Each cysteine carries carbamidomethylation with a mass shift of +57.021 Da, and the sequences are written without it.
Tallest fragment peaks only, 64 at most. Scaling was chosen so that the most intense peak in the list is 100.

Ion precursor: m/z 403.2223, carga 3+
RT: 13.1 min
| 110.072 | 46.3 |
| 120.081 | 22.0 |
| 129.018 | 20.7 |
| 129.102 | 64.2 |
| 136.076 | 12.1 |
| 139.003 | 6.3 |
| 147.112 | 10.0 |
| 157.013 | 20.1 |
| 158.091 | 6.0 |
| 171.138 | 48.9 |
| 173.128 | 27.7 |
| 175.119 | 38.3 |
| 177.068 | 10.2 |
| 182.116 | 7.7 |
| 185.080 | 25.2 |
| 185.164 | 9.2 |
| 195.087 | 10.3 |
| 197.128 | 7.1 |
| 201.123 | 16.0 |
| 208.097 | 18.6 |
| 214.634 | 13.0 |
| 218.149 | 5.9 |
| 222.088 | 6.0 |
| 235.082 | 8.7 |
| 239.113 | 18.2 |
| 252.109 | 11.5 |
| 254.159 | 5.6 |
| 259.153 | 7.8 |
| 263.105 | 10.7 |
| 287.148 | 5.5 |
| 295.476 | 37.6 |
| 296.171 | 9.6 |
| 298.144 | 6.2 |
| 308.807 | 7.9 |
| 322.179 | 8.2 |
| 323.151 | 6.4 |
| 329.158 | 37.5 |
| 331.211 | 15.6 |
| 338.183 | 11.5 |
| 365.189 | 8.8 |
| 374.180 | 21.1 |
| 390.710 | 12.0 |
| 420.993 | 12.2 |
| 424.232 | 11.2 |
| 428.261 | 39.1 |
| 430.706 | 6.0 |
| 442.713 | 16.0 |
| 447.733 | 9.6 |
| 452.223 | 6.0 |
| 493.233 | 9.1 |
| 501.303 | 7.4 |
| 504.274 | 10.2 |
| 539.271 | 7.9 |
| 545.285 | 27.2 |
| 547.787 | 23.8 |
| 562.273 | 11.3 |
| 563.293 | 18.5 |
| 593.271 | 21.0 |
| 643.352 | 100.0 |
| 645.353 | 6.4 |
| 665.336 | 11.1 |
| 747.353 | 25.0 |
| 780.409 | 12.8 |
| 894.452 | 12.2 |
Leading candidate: LSINHPSQGVR
Confidence in the match: 99%
Error: -1.5 ppm
Explained intensity: 32%
Bond coverage: 7 of 10
Protein: Spermatogenesis-associated protein 19, mitochondrial (SPATA19, Q7Z5L4)
Species: Homo sapiens
Neutral mass: 1206.645 Da
Peak annotations: 175.119 [y1], 331.211 [y3], 643.352 [y6], 322.179 [y6^2], 780.409 [y7], 390.710 [y7^2], 894.452 [y8], 447.733 [y8^2], 504.274 [y9^2], 547.787 [y10^2], 201.123 [b2], 158.091 [y1-NH3], 539.271 [y10-NH3^2], 173.128 [a2], 452.223 [internal SINH], 110.072 [Imm-H]

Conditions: This one is from Homo sapiens. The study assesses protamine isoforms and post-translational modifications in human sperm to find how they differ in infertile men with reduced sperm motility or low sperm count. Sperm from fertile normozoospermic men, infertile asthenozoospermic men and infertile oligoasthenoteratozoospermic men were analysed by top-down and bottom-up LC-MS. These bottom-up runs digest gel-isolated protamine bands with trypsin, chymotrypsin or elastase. The sample: material: sperm; extract: acid-extracted protamines, gel bands of protamine 1 and 2. Proteolytic enzyme: trypsin. Tandem mass spectra were obtained on Orbitrap Fusion Lumos.